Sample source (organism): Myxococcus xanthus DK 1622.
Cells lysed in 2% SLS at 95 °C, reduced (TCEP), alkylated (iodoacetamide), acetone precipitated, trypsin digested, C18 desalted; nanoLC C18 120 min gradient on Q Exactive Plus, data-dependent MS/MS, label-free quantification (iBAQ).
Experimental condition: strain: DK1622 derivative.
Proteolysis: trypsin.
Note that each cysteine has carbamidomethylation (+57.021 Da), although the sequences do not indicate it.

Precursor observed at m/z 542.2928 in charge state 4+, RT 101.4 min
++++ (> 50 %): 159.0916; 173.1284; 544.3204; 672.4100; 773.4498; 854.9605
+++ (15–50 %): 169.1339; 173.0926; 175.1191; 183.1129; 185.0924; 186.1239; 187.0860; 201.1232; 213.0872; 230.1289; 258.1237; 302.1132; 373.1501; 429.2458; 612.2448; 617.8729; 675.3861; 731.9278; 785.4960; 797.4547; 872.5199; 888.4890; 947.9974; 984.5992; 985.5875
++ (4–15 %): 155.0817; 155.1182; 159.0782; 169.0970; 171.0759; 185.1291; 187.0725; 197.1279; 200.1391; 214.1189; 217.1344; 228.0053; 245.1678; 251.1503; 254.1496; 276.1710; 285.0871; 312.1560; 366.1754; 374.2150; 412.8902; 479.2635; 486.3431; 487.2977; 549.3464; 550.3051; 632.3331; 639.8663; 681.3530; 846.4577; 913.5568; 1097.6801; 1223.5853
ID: VTAWDMLDHLAQLKGLAQR [very strong, 99%]
Elemental formula: C96H156N28O27S
Monoisotopic mass: 2165.1415 Da
Explained intensity: 72%
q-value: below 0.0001
Measured neutral mass: 2165.142 Da
Residues whose order the peaks leave open: V1-T2, A17-Q18
Explained peaks:
155.0817,internal TA-H2O
159.0916,Imm-W
173.0926,internal TA
173.1284,a2
175.1191,y1
183.1129,b2-H2O
185.1291,internal LA
186.1239,internal KG
201.1232,b2
230.1289,internal AW-CO
251.1503,internal HL
254.1496,b3-H2O
258.1237,internal AW
302.1132,internal WD
366.1754,internal LDH
373.1501,internal AWD
374.2150,y3
479.2635,internal LDHL
487.2977,y4
544.3204,y5
549.3464,y10++
617.8729,y11++
632.3331,y16+++
672.4100,y6
675.3861,y12++
731.9278,y13++
785.4960,y7
797.4547,y14++
854.9605,y15++
913.5568,y8
947.9974,y16++
984.5992,y9
1097.6801,y10